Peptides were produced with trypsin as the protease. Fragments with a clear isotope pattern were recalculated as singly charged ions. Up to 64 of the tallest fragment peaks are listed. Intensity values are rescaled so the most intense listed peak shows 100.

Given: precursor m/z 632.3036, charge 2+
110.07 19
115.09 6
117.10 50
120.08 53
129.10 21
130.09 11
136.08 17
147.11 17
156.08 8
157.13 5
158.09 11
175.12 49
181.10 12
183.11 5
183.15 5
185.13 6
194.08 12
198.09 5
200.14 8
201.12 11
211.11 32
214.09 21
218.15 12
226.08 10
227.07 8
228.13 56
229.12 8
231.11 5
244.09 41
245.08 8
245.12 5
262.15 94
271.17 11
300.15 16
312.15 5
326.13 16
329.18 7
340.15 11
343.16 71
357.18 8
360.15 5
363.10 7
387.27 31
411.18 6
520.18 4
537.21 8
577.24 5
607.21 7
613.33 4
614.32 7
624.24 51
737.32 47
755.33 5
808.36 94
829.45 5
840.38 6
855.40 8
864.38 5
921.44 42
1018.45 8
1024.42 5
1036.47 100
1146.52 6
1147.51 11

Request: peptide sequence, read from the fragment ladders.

Taking the precursor at m/z 632.3036 with its charge of 2+, we get a neutral mass of 1262.593 Da.

y ladder (C-terminus first), start = water + proton (19.018):
y1 175.12: +156.10 = R
y2 262.15: +87.03 = S
y4 537.21: +275.06 = a gap (could be C(+57.02) + D, in either order)
y5 624.24: +87.03 = S
y6 737.32: +113.08 = L/I
y7 808.36: +71.04 = A
y8 921.44: +113.08 = L/I
y9 1036.47: +115.03 = D
Subtracting the last y ion from MH+: 227.13 = a gap (could be A + R, or L/I + N, or Q + V, in either order)

With a proton (1.007) as the starting point, the b ladder from the N-terminus reads:
b2 228.13: +227.12 = a gap (could be A + R, or L/I + N, or Q + V, in either order)
b3 343.16: +115.03 = D

These steps get as far as {227.12}DLALS{275.06}SR, leaving the gaps open. Each L may be isoleucine.

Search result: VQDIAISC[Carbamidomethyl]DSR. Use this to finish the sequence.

Gap 227.12 -> VQ (227.127)
Gap 275.06 -> C[Carbamidomethyl]D (275.058)
Total: 1262.593 Da calculated, 1262.593 Da from the precursor.

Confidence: 99%
Fragment ions:
157.13: internal IA-CO
158.09: y1-NH3+
175.12: y1+
183.11: internal IS-H2O
185.13: internal IA
200.14: a2+
201.12: internal IS
211.11: b2-NH3+
228.13: b2+
229.12: internal DI
244.09: internal QD
245.12: y2-NH3+
262.15: y2+
300.15: internal DIA
326.13: b3-NH3+
343.16: b3+
357.18: internal QDI
360.15: y3-NH3+
363.10: internal SC[Carbamidomethyl]D
520.18: y4-NH3+
537.21: y4+
624.24: y5+
737.32: y6+
808.36: y7+
921.44: y8+
1018.45: y9-H2O+
1036.47: y9+
1146.52: y10-H2O+
1147.51: y10-NH3+